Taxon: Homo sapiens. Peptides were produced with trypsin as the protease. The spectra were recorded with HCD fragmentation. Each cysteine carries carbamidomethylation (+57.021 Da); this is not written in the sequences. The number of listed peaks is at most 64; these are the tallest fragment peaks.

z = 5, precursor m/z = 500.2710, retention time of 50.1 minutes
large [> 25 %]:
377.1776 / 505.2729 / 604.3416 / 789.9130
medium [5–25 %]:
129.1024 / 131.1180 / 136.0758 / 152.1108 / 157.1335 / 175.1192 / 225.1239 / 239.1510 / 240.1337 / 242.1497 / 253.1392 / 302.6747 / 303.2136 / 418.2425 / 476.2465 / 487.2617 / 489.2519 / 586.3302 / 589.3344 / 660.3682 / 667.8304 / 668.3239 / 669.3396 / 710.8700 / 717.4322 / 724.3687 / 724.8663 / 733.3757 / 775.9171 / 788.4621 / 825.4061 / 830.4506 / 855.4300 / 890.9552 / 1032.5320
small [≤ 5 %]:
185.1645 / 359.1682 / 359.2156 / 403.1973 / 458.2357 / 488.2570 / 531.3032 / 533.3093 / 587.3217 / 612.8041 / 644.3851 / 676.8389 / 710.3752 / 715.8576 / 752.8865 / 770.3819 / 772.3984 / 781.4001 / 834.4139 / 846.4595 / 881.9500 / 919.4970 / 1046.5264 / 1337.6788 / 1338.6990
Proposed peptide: IQKYSEGEIRFNLMAIVSDRK
Estimated probability: 99%
PTMs: none; Monoisotopic mass: 2496.3159 Da; Precursor error: +1.1 ppm; Intensity explained: 69%; Bond coverage: 11 of 20; Taxon: Homo sapiens
Peak identities: 303.21 [y2+], 152.11 [y2++], 418.24 [y3+], 505.27 [y4+], 253.14 [y4++], 604.34 [y5+], 302.67 [y5++], 717.43 [y6+], 359.22 [y6++], 788.46 [y7+], 919.50 [y8+], 846.46 [y14++], 242.15 [b2+], 533.31 [b4+], 733.38 [b12++], 489.25 [b12+++], 789.91 [b13++], 855.43 [b14++], 890.96 [b15++], 129.10 [y1-H2O+], 487.26 [y4-H2O+], 586.33 [y5-H2O+], 587.32 [y5-NH3+], 225.12 [b2-NH3+], 667.83 [b11-NH3++], 724.37 [b12-H2O++], 724.87 [b12-NH3++], 781.40 [b13-NH3++], 881.95 [b15-H2O++], 359.17 [int. SDR], 458.24 [int. VSDR], 531.30 [int. IRFN], 136.08 [Y immonium]